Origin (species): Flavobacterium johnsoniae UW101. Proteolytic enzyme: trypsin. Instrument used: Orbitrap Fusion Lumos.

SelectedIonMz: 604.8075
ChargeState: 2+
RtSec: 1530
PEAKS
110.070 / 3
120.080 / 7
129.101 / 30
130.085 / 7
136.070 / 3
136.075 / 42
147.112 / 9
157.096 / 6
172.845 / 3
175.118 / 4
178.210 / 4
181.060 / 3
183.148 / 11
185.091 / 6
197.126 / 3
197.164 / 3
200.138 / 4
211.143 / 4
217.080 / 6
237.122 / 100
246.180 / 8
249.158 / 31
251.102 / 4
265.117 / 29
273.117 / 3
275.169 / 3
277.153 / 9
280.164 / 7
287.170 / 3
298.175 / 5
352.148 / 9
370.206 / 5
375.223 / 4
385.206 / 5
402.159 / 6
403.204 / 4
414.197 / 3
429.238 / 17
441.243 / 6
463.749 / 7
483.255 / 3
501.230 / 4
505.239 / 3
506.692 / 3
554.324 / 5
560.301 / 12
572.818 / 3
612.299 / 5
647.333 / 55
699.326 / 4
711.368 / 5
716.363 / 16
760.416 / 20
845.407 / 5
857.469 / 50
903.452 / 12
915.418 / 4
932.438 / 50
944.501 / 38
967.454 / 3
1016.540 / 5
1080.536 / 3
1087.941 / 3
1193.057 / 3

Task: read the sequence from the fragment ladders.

Precursor record: m/z 604.8075 | charge 2+ | neutral mass 1207.600 Da.

Starting from water plus a proton (19.018), the y series reads from the C-terminus:
y1 147.112: +128.094 = K
y2 246.180: +99.068 = V
y3 375.223: +129.043 = E
y5 560.301: +185.078 = a gap consistent with A + N, or G + Q
y6 647.333: +87.032 = S
y7 760.416: +113.083 = L/I
y8 857.469: +97.053 = P
y9 944.501: +87.032 = S
Last y ion to whole peptide (MH+): 264.11 = a gap consistent with T + Y

Starting from a proton (1.007), the b series reads from the N-terminus:
b2 265.117: +264.110 = a gap consistent with T + Y
b3 352.148: +87.031 = S

Combined: <gap 264.110>SPLS<gap 185.078>EVK. These steps give only the mass of each gap. Leu and Ile weigh the same, so both are written L.

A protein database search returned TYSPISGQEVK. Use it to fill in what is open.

The gap of 264.110 is TY, calculated 264.111.
The gap of 185.078 is GQ, calculated 185.080.
Whole peptide: calculated 1207.608 Da, measured 1207.600.

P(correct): 99%
Peak identities: {"y1+": 147.112, "y2+": 246.180, "y3+": 375.223, "y5+": 560.301, "y6+": 647.333, "y7+": 760.416, "y8+": 857.469, "y8++": 429.238, "y9+": 944.501, "b2+": 265.117, "b3+": 352.148, "y1-H2O+": 129.101, "y1-NH3+": 130.085, "y9-H2O++": 463.749, "a2+": 237.122, "internal SP-CO": 157.096, "internal PI-CO": 183.148, "internal SP": 185.091, "internal PI": 211.143, "internal YS": 251.102, "internal SGQ": 273.117, "internal SPI-H2O": 280.164, "internal SPI": 298.175, "internal SPIS": 385.206, "internal SGQE": 402.159, "internal GQEV": 414.197, "internal PISGQ": 483.255, "internal PISGQE": 612.299, "imm(Y)": 136.075}
Probably mixed in: YLSEIAENNR, 2+, precursor 604.80. Ions: y1+ 175.118, b2+ 277.153, y3+ 403.204, y6+ 716.363, y7+ 845.407, y8+ 932.438